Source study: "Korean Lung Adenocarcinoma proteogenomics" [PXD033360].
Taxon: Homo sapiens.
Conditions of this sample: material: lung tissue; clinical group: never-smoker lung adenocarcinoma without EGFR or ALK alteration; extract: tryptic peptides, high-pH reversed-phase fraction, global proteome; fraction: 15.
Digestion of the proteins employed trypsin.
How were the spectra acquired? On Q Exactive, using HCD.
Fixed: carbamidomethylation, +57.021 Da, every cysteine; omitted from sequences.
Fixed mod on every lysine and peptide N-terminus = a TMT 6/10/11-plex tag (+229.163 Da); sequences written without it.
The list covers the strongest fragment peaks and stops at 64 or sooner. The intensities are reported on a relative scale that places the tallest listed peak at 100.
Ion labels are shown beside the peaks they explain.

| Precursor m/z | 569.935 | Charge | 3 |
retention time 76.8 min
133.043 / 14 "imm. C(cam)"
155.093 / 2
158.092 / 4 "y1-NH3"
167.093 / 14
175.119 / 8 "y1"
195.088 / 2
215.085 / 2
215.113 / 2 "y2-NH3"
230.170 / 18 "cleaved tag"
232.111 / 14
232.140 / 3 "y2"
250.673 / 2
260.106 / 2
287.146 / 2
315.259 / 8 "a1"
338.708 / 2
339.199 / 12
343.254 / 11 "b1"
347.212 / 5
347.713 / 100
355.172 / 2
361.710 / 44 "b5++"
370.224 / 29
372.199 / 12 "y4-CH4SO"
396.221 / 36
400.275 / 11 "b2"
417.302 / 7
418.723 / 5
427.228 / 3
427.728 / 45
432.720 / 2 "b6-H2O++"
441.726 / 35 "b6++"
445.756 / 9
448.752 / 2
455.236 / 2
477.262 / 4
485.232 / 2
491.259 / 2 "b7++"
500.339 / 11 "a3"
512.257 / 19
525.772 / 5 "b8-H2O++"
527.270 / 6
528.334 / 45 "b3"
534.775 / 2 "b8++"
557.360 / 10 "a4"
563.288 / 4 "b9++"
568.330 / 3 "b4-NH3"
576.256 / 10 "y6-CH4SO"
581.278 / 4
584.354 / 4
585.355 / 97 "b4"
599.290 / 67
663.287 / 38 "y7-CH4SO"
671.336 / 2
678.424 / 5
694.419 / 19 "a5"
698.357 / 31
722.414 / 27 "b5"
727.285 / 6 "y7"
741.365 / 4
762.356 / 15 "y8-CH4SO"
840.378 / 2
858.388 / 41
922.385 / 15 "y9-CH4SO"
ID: IGQGHCVSGM(+15.99)GM(+15.99)GR - almost certain, 99%
Mods: oxidation on M10 and oxidation on M12 | Monoisotopic mass: 1706.7854 Da | Explained intensity: 49% | Protein match: Fibrillin-1 (FBN1, P35555) | Organism: Homo sapiens | Neutral mass: 1706.783 Da